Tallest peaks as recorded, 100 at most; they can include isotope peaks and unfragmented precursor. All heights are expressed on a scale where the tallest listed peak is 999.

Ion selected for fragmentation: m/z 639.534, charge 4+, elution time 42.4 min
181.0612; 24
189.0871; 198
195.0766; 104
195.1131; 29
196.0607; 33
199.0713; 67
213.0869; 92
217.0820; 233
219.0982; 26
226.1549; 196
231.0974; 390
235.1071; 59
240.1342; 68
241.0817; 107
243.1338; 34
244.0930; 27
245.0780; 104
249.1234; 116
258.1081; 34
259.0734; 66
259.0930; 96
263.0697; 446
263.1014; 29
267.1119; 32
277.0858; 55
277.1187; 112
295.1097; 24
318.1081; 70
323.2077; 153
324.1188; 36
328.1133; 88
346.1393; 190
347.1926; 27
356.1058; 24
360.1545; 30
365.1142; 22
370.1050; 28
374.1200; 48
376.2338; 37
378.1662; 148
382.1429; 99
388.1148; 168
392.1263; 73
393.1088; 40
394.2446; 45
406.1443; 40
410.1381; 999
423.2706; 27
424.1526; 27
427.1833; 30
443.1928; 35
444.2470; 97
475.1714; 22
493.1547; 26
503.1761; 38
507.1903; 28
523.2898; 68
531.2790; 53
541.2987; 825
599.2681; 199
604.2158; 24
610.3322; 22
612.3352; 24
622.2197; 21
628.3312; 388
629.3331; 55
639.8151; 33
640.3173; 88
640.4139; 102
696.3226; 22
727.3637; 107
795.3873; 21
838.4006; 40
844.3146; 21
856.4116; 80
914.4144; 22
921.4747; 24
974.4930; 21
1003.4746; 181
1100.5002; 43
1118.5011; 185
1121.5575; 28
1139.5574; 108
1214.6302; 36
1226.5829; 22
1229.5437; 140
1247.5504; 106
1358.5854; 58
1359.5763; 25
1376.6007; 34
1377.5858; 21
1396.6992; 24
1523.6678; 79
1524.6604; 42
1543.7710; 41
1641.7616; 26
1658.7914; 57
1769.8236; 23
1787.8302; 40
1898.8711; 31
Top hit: SEEM(ox)FEQDFEKPKEEDPPKAE
Match confidence: 0.99
Calculated monoisotopic mass: 2554.1057 Da; Share of listed intensity explained: 28%; Backbone bonds with an ion: 11 of 20; Source protein: Enamelin (ENAM, Q9NRM1); Location: 216-236; Organism: Homo sapiens; Neutral mass: 2554.107 Da; Order taken from the database: S1-E2, E3-M4, F5-Q7, E10-K11, P12-K13, E14-D16, A20-E21
Peak labels: 219.0982 y2, 347.1926 y3, 444.2470 y4, 541.2987 y5, 914.4144 y8, 1139.5574 y10, 1396.6992 y12, 1543.7710 y13, 1658.7914 y14, 217.0820 b2, 493.1547 b4, 523.2898 y5-18, 1121.5575 y10-18, 1641.7616 y14-17, 1769.8236 y15-17, 1898.8711 y16-17, 199.0713 b2-18, 328.1133 b3-18, 622.2197 b5-18, 189.0871 a2, 323.2077 int PPK, 374.1200 int EED, 394.2446 int PPKA, 406.1443 int EM(ox)F-18, 424.1526 int EM(ox)F, 599.2681 int PKEED, 696.3226 int PKEEDP

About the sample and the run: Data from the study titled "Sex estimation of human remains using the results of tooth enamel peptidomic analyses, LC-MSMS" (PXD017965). Origin (species): Homo sapiens. The study tests whether LC-MS/MS peptidomics of tooth enamel can estimate the sex of human remains by detecting X- and Y-chromosome amelogenin peptides. Teeth from 23 individuals of different archaeological age, preservation state and tooth generation (deciduous and permanent) were acid-etched and analysed. Two teeth were etched three times in succession; the others were etched once. The sample: material: tooth enamel (archaeological remains). The samples were not digested with a protease. The measurements were made on Q Exactive.